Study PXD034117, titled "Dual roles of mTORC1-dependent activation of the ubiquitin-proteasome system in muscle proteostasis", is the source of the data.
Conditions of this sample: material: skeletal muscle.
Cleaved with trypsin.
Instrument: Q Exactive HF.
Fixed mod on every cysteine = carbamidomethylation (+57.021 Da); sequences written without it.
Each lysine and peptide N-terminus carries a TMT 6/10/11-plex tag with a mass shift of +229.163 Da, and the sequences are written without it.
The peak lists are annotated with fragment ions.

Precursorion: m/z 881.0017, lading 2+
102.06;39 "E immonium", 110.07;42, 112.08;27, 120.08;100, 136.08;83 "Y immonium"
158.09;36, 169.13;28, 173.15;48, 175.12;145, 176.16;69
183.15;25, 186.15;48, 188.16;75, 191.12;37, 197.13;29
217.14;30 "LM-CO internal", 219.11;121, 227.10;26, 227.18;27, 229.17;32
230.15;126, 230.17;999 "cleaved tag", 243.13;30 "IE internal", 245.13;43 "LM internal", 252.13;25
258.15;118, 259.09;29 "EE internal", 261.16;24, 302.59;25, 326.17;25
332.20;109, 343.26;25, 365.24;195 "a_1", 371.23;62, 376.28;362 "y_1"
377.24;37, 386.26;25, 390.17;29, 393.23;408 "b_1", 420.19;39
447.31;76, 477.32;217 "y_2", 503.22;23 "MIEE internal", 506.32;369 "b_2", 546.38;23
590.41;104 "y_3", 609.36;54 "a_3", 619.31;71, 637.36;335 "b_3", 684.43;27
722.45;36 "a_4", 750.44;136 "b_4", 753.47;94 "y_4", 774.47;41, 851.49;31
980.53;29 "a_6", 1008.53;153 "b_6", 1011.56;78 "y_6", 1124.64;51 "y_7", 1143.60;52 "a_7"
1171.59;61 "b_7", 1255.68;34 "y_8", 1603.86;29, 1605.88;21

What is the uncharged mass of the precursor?
1759.989 Da, from (m/z − 1.00728) × 2.

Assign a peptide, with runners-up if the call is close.
* YLMIEEYLTK, probability 0.99

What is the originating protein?
BAG family molecular chaperone regulator 3 (Bag3, Q9JLV1), residues 456 to 465.

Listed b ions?
b1, b2, b3, b4, b6 and b7.

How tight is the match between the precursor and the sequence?
The expected m/z is 880.9991, making the error +3.0 ppm.